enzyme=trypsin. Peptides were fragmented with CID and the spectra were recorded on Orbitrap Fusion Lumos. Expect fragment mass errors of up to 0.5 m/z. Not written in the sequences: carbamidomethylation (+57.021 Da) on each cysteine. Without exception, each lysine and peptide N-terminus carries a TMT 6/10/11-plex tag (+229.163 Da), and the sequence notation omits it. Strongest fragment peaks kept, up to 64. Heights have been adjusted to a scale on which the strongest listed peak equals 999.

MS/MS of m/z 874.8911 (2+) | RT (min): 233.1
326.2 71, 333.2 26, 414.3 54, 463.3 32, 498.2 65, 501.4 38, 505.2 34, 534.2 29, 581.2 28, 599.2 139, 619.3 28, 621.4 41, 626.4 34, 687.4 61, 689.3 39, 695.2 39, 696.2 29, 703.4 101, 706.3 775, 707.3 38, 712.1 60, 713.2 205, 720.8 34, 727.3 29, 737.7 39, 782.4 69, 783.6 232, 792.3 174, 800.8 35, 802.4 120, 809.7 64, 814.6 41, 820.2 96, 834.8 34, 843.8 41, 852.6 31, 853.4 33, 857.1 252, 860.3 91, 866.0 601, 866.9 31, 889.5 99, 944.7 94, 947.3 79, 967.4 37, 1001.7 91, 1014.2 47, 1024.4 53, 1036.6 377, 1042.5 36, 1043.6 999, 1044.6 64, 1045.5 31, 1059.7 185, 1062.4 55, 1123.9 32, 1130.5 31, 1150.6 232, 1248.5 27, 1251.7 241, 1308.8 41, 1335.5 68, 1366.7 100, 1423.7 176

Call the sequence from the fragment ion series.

Converting the precursor at m/z 874.8911 (2+) to neutral mass gives 1747.768 Da.

y ions: C-terminus first, starting mass water plus a proton (19.018):
y2 326.2: +307.2 = perhaps C(+57.02) + F, or C(+57.02) + M(+15.99) (order unknown)
y4 498.2: +172.0 = perhaps A + T, or D + G (order unknown)
y5 599.2: +101.0 = T
y6 713.2: +114.0 = N
y7 860.3: +147.1 = F
y8 947.3: +87.0 = S
y9 1062.4: +115.1 = D
y10 1248.5: +186.1 = W
y11 1335.5: +87.0 = S
Between the last y ion and the whole peptide (MH+): 413.3 = perhaps A + L/I, or P + S, after taking off the terminal +229.16 (order unknown)

The b ladder begins at 1.007 (a proton) and is read from the N-terminus:
b2 414.3: +413.3 = perhaps A + L/I, or P + S, after taking off the terminal +229.16 (order unknown)
b3 501.4: +87.1 = S
b4 687.4: +186.0 = W
b5 802.4: +115.0 = D
b6 889.5: +87.1 = S
b7 1036.6: +147.1 = F
b8 1150.6: +114.0 = N
b9 1251.7: +101.1 = T
b10 1308.8: +57.1 = G
b11 1423.7: +114.9 = D
Delta (MH+ - H2O - last b): 307.1 = perhaps C(+57.02) + F, or C(+57.02) + M(+15.99) (order unknown)

From these steps alone: (413.3 Da)SWDSFNTGD(307.2 Da).

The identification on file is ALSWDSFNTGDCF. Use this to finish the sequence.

- [TMT6plex]-AL: calculated 413.284, observed 413.3
- C[Carbamidomethyl]F: calculated 307.099, observed 307.2
Total: 1747.771 Da calculated, 1747.768 Da from the precursor.

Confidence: high
Annotation: 326.2 (y2), 498.2 (y4), 599.2 (y5), 713.2 (y6), 860.3 (y7), 947.3 (y8), 1062.4 (y9), 1248.5 (y10), 1335.5 (y11), 414.3 (b2), 501.4 (b3), 687.4 (b4), 802.4 (b5), 889.5 (b6), 1036.6 (b7), 1150.6 (b8), 1251.7 (b9), 1308.8 (b10), 1423.7 (b11), 581.2 (y5-H2O), 695.2 (y6-H2O), 866.0 (p-H2O++)